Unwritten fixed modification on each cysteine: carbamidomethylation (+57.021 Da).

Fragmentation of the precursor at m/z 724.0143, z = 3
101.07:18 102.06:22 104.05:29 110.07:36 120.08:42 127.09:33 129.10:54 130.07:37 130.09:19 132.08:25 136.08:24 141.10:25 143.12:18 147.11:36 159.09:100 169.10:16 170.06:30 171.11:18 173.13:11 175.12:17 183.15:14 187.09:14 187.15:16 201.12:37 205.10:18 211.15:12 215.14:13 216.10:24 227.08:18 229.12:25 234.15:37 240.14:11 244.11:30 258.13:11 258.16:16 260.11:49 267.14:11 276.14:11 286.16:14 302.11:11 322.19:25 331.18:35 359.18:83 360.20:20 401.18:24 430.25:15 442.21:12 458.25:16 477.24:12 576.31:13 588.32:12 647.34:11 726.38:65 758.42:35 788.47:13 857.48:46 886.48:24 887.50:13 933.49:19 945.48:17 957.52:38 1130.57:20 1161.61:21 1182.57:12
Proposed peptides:
  WGIENEGDFHQPLANLDSK | fairly high
Calculated mass: 2169.0127 Da
Bonds covered: 6 of 18
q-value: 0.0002
Protein: Uncharacterized protein (CAALFM_C205980CA, A0A1D8PHJ4)
Position in protein: 203-221
Observed mass: 2169.021 Da
Explained peaks:
101.07 18 imm Q
102.06 22 imm E
104.05 29 n/a
110.07 36 imm H
120.08 42 imm F
127.09 33 n/a
129.10 54 y1-H2O+
130.07 37 n/a
130.09 19 y1-NH3+
132.08 25 n/a
136.08 24 n/a
141.10 25 n/a
143.12 18 n/a
147.11 36 y1+
159.09 100 imm W
169.10 16 n/a
170.06 30 n/a
171.11 18 n/a
173.13 11 n/a
175.12 17 n/a
183.15 14 n/a
187.09 14 n/a
187.15 16 n/a
201.12 37 n/a
205.10 18 n/a
211.15 12 n/a
215.14 13 n/a
216.10 24 n/a
227.08 18 n/a
229.12 25 n/a
234.15 37 y2+
240.14 11 n/a
244.11 30 b2+
258.13 11 n/a
258.16 16 n/a
260.11 49 n/a
267.14 11 n/a
276.14 11 n/a
286.16 14 n/a
302.11 11 n/a
322.19 25 n/a
331.18 35 n/a
359.18 83 n/a
360.20 20 n/a
401.18 24 n/a
430.25 15 n/a
442.21 12 n/a
458.25 16 n/a
477.24 12 n/a
576.31 13 y5+
588.32 12 n/a
647.34 11 y6+
726.38 65 n/a
758.42 35 n/a
788.47 13 n/a
857.48 46 y8+
886.48 24 n/a
887.50 13 n/a
933.49 19 n/a
945.48 17 n/a
957.52 38 n/a
1130.57 20 n/a
1161.61 21 n/a
1182.57 12 n/a

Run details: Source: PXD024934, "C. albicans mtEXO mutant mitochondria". Source species: Candida albicans. The sample: material: isolated mitochondria; extract: FASP trypsin digest. Enzyme: trypsin. Instrument and fragmentation method: LTQ Orbitrap Elite, HCD.